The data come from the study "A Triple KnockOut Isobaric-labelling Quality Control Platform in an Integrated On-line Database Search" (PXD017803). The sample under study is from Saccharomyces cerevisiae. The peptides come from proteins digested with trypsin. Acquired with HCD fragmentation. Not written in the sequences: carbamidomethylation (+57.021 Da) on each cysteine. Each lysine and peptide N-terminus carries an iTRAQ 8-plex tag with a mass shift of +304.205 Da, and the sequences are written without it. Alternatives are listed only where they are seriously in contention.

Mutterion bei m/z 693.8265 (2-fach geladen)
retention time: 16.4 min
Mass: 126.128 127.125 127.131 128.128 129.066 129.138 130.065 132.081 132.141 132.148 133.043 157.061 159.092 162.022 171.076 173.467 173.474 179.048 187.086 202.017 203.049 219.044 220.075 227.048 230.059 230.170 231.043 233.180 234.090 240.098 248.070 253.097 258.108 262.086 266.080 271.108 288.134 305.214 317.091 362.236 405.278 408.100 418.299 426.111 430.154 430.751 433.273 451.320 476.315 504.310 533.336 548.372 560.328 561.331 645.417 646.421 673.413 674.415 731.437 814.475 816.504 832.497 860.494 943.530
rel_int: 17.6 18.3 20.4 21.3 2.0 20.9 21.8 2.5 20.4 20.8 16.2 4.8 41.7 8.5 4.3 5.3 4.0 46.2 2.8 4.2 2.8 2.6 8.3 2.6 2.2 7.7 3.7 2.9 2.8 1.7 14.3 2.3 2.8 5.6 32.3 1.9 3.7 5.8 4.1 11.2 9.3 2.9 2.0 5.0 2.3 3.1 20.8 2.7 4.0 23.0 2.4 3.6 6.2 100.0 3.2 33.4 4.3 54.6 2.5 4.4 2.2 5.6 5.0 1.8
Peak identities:
- y1 +C, 179.048
- y2 +S, 266.080
- y3 +C, 426.111
- b1 +G, 362.236
- b2 +A, 433.273
- b3 +A, 504.310
- b4 +G, 561.331
- b5 +I, 674.415
- b6 +W, 860.494
- y2-H2O, 248.070
- y3-H2O, 408.100
- b7-H2O, 943.530
- a2, 405.278
- a3, 476.315
- a4, 533.336
- a5, 646.421
- a6, 832.497
- int AG, 129.066
- int TC-CO, 234.090
- int TC, 262.086
- int WT, 288.134
- imm(C(cam)), 133.043
- imm(W), 159.092
- tag ion, 305.214
Peptide matches: {"GAAGIWTCSC": "99%"}
Modified residues: only the fixed ones | Molecular formula: C51[13C]7H91N16[15N]O18S2 | Calculated monoisotopic mass: 1385.6375 Da | Matched intensity: 62% | Backbone bonds with an ion: 9 of 9 | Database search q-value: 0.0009 | Organism: Saccharomyces cerevisiae | Measured neutral mass: 1385.638 Da | Cleavage: one end was not made by the enzyme | Order taken from the database: none